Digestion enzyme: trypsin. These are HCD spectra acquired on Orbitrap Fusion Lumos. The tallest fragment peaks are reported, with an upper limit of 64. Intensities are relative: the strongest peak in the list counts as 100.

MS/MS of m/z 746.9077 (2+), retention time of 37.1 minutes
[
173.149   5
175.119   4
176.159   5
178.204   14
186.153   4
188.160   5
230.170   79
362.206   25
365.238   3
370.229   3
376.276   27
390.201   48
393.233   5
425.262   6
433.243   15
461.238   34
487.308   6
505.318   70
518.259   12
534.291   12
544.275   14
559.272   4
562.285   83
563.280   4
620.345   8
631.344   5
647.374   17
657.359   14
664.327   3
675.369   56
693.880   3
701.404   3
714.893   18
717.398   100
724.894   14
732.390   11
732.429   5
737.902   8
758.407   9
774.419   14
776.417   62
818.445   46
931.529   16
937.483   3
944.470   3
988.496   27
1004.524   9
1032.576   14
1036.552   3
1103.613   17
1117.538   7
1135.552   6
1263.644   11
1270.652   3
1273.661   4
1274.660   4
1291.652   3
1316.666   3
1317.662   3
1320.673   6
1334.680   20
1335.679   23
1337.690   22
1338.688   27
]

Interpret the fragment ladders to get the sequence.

A neutral mass of 1491.801 Da follows from the precursor at m/z 746.9077 with charge 2+.

Reading the y ions from the C-terminus, with water plus a proton (19.018) as the start:
y1 376.276: +357.258 = K(+229.16)
y2 505.318: +129.042 = E
y3 620.345: +115.027 = D
y4 717.398: +97.053 = P
y5 818.445: +101.047 = T
y6 931.529: +113.084 = L/I
y7 1032.576: +101.047 = T
y8 1103.613: +71.037 = A
Spacing between the final y ion and MH+: 389.20 = C(+57.02) with the terminal +229.16

b ions read from the N-terminal end; the starting point is a proton (1.007):
b1 390.201: +389.194 = C(+57.02) with the terminal +229.16
b2 461.238: +71.037 = A
b3 562.285: +101.047 = T
b4 675.369: +113.084 = L/I
b5 776.417: +101.048 = T
b7 988.496: +212.079 = a gap that could be D + P
b8 1117.538: +129.042 = E
Step from the final b ion to the whole peptide (MH+ - H2O): 357.26 = K(+229.16)

The matched sequence, [TMT6plex]-C[Carbamidomethyl]ATITPDEK[TMT6plex], has a theoretical mass of 1491.801 Da. The masses do not tell L from I, so that choice is not read from the ladders.

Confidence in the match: 0.99
Matched peaks: 376.276 is y1; 505.318 is y2; 620.345 is y3; 717.398 is y4; 818.445 is y5; 931.529 is y6; 1032.576 is y7; 1103.613 is y8; 390.201 is b1; 461.238 is b2; 562.285 is b3; 675.369 is b4; 776.417 is b5; 988.496 is b7; 1117.538 is b8; 487.308 is y2-H2O; 544.275 is b3-H2O; 657.359 is b4-H2O; 758.407 is b5-H2O; 362.206 is a1; 433.243 is a2; 534.291 is a3; 647.374 is a4; 737.902 is parent-H2O^2; 230.170 is whole tag